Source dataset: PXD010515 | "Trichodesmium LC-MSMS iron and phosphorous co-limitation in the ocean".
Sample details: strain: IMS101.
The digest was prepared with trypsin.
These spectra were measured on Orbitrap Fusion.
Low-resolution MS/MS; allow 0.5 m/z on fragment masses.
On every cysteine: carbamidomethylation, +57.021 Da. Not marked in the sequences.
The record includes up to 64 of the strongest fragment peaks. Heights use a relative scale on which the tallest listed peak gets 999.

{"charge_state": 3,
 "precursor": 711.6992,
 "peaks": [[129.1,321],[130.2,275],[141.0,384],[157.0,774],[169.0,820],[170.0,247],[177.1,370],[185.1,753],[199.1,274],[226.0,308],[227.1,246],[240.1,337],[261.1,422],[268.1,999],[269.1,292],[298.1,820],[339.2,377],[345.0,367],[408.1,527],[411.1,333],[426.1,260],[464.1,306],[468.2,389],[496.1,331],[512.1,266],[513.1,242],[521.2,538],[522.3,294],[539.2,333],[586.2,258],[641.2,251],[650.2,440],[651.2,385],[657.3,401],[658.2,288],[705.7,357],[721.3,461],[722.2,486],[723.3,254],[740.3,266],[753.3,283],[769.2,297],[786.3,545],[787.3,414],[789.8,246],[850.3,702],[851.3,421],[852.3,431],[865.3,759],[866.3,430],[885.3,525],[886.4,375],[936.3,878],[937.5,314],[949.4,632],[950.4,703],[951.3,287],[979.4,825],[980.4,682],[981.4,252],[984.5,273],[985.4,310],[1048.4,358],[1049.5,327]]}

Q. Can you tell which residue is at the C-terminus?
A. Lysine, symbol K.

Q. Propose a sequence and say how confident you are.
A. AIILQEQGNTEASQELFNK - 0.99

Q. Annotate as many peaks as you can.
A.
157.0: a2
185.1: b2
261.1: y2
298.1: b3
408.1: y3
411.1: b4
521.2: y4
539.2: b5
641.2: y11 2+
650.2: y5
705.7: prec-H2O 3+
865.3: y7
866.3: y7 iso1
936.3: y8
937.5: y8 iso1

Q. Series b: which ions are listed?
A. b2, b3, b4 and b5.